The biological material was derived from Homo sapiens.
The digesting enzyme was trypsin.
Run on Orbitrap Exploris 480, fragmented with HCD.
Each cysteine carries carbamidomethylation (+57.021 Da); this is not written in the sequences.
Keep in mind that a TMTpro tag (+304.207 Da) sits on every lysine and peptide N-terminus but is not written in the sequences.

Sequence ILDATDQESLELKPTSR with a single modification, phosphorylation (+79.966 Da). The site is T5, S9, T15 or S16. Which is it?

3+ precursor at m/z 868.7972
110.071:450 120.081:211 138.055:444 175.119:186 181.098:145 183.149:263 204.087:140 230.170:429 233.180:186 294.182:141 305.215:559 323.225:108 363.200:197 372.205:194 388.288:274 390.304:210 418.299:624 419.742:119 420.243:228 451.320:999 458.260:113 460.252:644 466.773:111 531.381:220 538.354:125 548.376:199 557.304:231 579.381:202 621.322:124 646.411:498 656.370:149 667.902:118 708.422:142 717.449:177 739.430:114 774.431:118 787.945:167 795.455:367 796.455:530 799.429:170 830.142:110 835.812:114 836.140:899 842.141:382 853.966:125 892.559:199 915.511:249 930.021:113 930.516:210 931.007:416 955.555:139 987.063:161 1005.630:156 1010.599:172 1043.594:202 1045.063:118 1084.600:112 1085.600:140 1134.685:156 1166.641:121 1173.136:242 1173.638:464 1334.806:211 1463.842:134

Fits T5, not S9: y11++ at 796.455, y9 at 1334.806 and y10 at 1463.842. Take y4 at 460.252, y11++ at 796.455 and y9 at 1334.806: this evidence fits T5 and not T15. For y4 at 460.252, y11++ at 796.455 and y9 at 1334.806, T5 gives a match and placement on S16 gives none. Result: site T5, ILDAT[Phospho]DQESLELKPTSR.

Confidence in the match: 0.99
Peak assignments: 175.119 y1 | 305.215 whole tag | 363.200 y3 | 390.304 a1 | 418.299 b1 | 460.252 y4 | 531.381 b2 | 646.411 b3 | 667.902 y9++ | 717.449 b4 | 787.945 y11-NH3++ | 796.455 y11++ | 836.140 prec-H3PO4+++ | 853.966 y12++ | 892.559 y5 | 915.511 b6-H3PO4 | 931.007 y14-H3PO4++ | 1005.630 y6 | 1045.063 y16-H3PO4++ | 1134.685 y7 | 1166.641 b16-H3PO4++ | 1334.806 y9 | 1463.842 y10